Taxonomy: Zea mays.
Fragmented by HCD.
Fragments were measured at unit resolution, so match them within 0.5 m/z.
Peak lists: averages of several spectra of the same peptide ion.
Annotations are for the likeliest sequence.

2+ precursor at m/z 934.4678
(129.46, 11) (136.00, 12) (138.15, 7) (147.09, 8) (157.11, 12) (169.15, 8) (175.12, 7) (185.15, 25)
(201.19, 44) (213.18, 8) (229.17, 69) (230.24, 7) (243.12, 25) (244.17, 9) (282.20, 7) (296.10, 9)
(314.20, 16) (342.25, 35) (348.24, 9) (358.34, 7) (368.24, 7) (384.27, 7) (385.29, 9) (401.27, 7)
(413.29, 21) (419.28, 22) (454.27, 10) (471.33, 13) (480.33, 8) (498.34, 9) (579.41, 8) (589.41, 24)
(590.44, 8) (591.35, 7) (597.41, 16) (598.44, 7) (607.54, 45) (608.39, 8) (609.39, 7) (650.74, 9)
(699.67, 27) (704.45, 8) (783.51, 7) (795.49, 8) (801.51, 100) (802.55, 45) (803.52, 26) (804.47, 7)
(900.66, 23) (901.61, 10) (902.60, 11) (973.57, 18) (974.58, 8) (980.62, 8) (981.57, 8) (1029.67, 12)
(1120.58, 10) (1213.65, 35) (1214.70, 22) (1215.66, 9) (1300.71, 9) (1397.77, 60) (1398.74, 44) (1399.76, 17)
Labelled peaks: y1 (147.09); y3 (348.24); y4 (419.28); y6 (589.41); y7 (704.45); y8 (801.51); y9 (900.66); y10 (1029.67); y12 (1213.65); y12^2+ (607.54); y13 (1300.71); y14 (1397.77); y14^2+ (699.67); b2 (229.17); b3 (342.25); b4 (471.33); y2-18 (243.12); y4-18 (401.27); y8-18 (783.51); b4-17 (454.27); a2 (201.19); a3 (314.20); y6 isotope (590.44); y8 isotope (802.55); y9 isotope (901.61); y12 isotope (1214.70); y14 isotope (1398.74)
Best match: DLLEPSPSEVPDGIASNK
Confidence: 99%
Alternatives: nothing close
Cleavages seen: 13 of 17